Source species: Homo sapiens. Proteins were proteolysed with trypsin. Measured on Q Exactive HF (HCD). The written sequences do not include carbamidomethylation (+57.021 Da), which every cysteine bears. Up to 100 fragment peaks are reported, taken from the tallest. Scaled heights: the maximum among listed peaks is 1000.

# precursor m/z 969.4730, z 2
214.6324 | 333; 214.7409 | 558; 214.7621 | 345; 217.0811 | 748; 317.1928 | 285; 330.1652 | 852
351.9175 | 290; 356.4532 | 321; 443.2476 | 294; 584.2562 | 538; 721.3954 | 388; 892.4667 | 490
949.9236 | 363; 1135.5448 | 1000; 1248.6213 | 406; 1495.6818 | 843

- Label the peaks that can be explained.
  217.0811,b2
317.1928,y3
330.1652,b3
443.2476,b4
721.3954,y6
892.4667,y8
1135.5448,y10
1248.6213,y11
1495.6818,y13

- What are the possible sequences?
  SELISCIENGNYAK[+42.0106]AAR
Reliability: 99%